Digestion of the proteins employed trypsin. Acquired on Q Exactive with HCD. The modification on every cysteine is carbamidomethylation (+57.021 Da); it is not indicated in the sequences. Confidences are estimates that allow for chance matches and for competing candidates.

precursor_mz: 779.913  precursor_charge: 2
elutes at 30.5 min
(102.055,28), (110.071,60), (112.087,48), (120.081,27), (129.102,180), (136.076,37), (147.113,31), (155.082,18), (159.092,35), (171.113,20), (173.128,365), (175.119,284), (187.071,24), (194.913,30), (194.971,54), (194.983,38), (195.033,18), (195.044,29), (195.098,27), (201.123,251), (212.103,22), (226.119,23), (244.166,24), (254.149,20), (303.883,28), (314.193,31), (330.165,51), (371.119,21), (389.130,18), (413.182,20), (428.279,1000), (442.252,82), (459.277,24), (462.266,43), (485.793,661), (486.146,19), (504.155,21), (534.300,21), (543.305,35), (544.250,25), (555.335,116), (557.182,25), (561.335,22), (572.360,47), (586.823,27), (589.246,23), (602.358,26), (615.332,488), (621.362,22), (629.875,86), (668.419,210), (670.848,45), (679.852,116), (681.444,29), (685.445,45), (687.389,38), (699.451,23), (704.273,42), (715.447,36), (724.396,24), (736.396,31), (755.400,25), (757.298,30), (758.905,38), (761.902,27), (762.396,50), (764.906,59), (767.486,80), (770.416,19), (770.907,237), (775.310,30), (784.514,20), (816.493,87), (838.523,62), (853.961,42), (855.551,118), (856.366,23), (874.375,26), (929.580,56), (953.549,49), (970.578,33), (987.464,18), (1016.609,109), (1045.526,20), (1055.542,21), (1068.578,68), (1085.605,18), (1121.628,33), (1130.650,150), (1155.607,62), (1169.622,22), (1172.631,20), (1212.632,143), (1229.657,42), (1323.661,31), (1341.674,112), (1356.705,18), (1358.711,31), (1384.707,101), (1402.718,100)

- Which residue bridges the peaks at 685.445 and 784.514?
  Delta = 99.069; match: valine (V) (residue mass 99.068).

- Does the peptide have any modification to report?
  Negative.

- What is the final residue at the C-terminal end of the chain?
  Arginine (R)

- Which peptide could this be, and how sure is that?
  SLEGSDDAVLLQRR
Chance of being right: 99%

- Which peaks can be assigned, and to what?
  {"175.119": "y_1 +R", "459.277": "y_3 +QR", "572.360": "y_4 +L", "685.445": "y_5 +L", "784.514": "y_6 +V", "855.551": "y_7 +A", "428.279": "y_7++", "970.578": "y_8 +D", "485.793": "y_8++", "1085.605": "y_9 +D", "543.305": "y_9++", "1172.631": "y_10 +S", "586.823": "y_10++", "1229.657": "y_11 +G", "615.332": "y_11++", "1358.711": "y_12 +E", "679.852": "y_12++", "736.396": "y_13++ +L", "201.123": "b_2 +SL", "330.165": "b_3 +E", "589.246": "b_6 +GSD", "704.273": "b_7 +D", "775.310": "b_8 +A", "874.375": "b_9 +V", "987.464": "b_10 +L", "1384.707": "b_13 +LQR", "314.193": "y_2-NH3", "442.252": "y_3-NH3", "555.335": "y_4-NH3", "668.419": "y_5-NH3", "767.486": "y_6-NH3", "838.523": "y_7-NH3", "953.549": "y_8-NH3", "1068.578": "y_9-NH3", "534.300": "y_9-H2O++", "1155.607": "y_10-NH3", "1212.632": "y_11-NH3", "1341.674": "y_12-NH3", "670.848": "y_12-H2O++", "757.298": "b_8-H2O", "856.366": "b_9-H2O", "173.128": "a_2", "1356.705": "a_13", "770.907": "prec-H2O++", "171.113": "internal AV", "187.071": "internal EG", "389.130": "internal EGSD", "102.055": "E immonium", "112.087": "R-NH3 immonium"}

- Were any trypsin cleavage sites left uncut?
  n = 1; after R13.

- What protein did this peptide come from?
  Dystrophin (DMD, P11532), residues 2765 to 2778.

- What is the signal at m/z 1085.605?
  m/z 1085.605 is identified as y_9, representing the last 9 residues (DDAVLLQRR), charge 1+.